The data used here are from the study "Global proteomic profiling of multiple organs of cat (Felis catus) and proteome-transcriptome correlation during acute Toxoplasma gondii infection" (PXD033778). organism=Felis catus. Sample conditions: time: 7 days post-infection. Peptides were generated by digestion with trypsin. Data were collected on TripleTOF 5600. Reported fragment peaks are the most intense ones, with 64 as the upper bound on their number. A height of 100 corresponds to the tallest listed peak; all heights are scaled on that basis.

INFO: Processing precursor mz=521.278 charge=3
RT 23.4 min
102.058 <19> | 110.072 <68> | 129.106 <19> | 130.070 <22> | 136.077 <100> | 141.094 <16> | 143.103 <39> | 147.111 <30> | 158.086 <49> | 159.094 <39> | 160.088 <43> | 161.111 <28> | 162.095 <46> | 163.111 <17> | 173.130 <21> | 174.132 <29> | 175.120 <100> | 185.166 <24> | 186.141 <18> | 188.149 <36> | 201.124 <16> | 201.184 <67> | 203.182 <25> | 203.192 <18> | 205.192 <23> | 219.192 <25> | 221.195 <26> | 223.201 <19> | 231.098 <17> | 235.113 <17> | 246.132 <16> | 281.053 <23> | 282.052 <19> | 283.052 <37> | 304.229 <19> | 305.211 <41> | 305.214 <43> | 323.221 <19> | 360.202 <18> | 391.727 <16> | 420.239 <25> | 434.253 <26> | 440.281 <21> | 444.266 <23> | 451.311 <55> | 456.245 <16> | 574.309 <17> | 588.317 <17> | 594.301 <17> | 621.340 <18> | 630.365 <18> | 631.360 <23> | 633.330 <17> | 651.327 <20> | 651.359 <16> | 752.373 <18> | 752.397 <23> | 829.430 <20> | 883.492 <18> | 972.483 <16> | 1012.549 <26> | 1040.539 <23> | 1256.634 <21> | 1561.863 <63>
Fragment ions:
175.120 y1 +R
752.397 y6
972.483 y8 +GY
456.245 b5²⁺
1040.539 b6 +E
594.301 b7²⁺ +F
633.330 y5-H2O
1256.634 b8-H2O
136.077 immonium Y
305.214 tag ion
Candidate: (+304.21)-REGYTEFSLR
Match confidence: 99%
Modifications: an iTRAQ 8-plex tag on the N-terminus; Chemical formula: C62[13C]7H108N19[15N]O21; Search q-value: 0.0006; Observed mass: 1560.812 Da; Order not shown by the fragments: R1-E2, G3-Y4, S8-L9